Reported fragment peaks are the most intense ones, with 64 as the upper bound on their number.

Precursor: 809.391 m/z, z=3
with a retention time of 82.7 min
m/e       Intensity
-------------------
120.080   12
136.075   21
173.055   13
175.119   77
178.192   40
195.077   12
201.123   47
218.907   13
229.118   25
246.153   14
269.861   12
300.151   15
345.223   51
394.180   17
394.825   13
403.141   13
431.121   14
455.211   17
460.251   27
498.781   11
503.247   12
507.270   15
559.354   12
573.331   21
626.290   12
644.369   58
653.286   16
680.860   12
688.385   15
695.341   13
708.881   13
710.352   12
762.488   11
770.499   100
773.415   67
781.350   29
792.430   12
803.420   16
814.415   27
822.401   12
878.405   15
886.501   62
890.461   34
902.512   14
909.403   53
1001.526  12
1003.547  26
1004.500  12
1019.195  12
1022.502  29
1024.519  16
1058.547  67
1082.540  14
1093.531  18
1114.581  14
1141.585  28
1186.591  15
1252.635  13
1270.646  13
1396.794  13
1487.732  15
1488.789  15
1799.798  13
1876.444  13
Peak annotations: 173.055 = b2, 175.119 = y1, 201.123 = int. DL-CO, 229.118 = int. DL, 246.153 = y2, 345.223 = y3, 394.180 = int. HQQ, 403.141 = b4, 455.211 = b8 2+, 460.251 = y4, 507.270 = int. IHQQ, 573.331 = y5, 644.369 = y6, 653.286 = b6, 773.415 = y7, 781.350 = b7, 814.415 = y15-H2O 2+, 886.501 = y8, 909.403 = b8, 1001.526 = y9, 1022.502 = b9, 1058.547 = y10, 1093.531 = b10, 1141.585 = y11-CH4SO
Candidate sequences:
1. DGETIHQQLAQM[Oxidation]GDLEAIDVAR (99%)
Elemental formula: C100H164N30O38S
Monoisotopic mass: 2425.1544 Da
Share of listed intensity explained: 54%
Cleavages seen: 17 of 21
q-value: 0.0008
Taxon: Mus musculus
Stretches of unproven order: D1-G2, E3-T4, I5-H6, Q11-M12

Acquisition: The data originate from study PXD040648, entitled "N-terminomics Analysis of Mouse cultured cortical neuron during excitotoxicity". This one is from Mus musculus. RIPA lysates, acetone precipitation, reduction/alkylation, light/heavy formaldehyde dimethylation, 1:1 mixing, trypsin digestion, polyglycerol-aldehyde negative selection of N-terminal peptides (TAILS), SDB-RPS desalting, fractionation, LC-MS/MS on LTQ-Orbitrap. Sample details: strain: C57BL/6; material: primary cortical neurons (embryonic, 7 days in vitro); medium: neurobasal medium with B27; extract: N-terminal peptide enrichment (TAILS); fraction: fraction 1. The sample was digested using trypsin. MS instrument: LTQ Orbitrap | fragmentation: HCD.